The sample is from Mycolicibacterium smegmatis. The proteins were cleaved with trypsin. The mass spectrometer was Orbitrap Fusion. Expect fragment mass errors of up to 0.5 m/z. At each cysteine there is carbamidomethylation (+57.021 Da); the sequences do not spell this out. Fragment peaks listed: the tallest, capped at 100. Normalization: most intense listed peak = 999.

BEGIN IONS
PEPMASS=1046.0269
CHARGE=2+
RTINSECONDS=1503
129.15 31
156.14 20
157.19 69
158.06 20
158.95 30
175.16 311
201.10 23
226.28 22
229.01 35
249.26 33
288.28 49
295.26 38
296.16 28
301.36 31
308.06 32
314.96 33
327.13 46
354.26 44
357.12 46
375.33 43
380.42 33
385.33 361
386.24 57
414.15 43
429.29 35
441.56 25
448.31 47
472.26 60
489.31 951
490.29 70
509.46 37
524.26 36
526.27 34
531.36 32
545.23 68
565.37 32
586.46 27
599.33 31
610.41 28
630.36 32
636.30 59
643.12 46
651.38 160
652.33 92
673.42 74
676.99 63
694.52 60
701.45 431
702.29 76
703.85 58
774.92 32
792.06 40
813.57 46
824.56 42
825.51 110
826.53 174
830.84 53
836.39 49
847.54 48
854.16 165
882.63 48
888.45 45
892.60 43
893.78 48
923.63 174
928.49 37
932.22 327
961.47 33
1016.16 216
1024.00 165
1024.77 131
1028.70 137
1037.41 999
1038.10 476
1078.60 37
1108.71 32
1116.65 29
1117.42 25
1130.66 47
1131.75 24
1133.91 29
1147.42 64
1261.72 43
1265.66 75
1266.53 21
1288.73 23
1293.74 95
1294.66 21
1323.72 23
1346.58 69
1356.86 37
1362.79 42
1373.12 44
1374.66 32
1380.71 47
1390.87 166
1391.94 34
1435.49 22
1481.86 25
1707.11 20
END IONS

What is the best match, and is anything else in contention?
VERPQTSYTAKEPDNSIR
Estimated confidence: very high

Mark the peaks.
1037.41	parent-H2O++
489.31	y4
701.45	y6
385.33	b3
932.22	y16++
175.16	y1
1390.87	b12
854.16	y15++
1293.74	y11
702.29	y6 iso1
490.29	y4 iso1
157.19	y1-H2O
472.26	y4-NH3
694.52	b6-NH3
386.24	b3 iso1
288.28	y2
1380.71	y12
1130.66	y10
1261.72	b11
375.33	y3
1391.94	b12 iso1
961.47	b8
1116.65	b10-NH3
610.41	b5
586.46	y5-H2O
1481.86	y13
1131.75	y10 iso1
1294.66	y11 iso1

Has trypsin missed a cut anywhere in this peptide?
1 altogether: after K11.